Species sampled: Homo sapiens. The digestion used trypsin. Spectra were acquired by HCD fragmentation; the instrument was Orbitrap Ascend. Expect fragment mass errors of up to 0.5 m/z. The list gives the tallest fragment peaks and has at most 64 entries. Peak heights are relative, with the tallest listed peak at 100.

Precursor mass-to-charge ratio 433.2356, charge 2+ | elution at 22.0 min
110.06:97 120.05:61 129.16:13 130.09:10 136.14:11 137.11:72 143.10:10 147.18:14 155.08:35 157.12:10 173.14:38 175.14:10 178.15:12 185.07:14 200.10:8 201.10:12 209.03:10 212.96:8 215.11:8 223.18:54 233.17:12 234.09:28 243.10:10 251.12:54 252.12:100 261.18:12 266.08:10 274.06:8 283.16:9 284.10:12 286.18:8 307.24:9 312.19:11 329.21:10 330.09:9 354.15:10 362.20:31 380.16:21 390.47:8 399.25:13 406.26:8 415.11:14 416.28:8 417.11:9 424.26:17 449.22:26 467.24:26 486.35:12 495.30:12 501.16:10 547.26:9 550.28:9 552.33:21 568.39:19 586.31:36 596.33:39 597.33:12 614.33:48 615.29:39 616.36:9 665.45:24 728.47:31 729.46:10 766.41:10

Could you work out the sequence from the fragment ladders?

Taking the precursor at m/z 433.2356 with its charge of 2+, we get a neutral mass of 864.457 Da.

y series (read from the C-terminus; start 19.018, water plus a proton):
y(n) 155.08: +136.06 = a gap, left open
y(n) 252.12: +97.04 = P
y(n) 399.25: +147.13 = F
y(n) 486.35: +87.10 = S
y(n) 615.29: +128.94 = E
y(n) 728.47: +113.18 = L/I
The last y ion falls 136.99 short of MH+, which corresponds to H

b ladder, read from the N-terminal end, beginning with a proton (1.007):
b2 251.12: +250.11 = possibly H + L/I, or S + Y
b3 380.16: +129.04 = E
b4 467.24: +87.08 = S
b5 614.33: +147.09 = F
What is left from the last b ion to MH+ less water: 233.12 = a gap, left open

Sequence with mass gaps: HLESFP<136.06>. L is written for L/I.

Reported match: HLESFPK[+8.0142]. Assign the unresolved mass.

- K[+8.0142]: calculated 136.109, observed 136.06
Whole peptide: calculated 864.459 Da, measured 864.457.

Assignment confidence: very high
Fragment annotation: {"y1": 155.08, "y2": 252.12, "y3": 399.25, "y4": 486.35, "y5": 615.29, "y6": 728.47, "b2": 251.12, "b3": 380.16, "b4": 467.24, "b5": 614.33, "y1-18": 137.11, "b2-18": 233.17, "b3-18": 362.20, "b4-18": 449.22, "a2": 223.18, "precursor-18^2": 424.26, "immonium F": 120.05, "y5 isotope": 616.36, "y6 isotope": 729.46}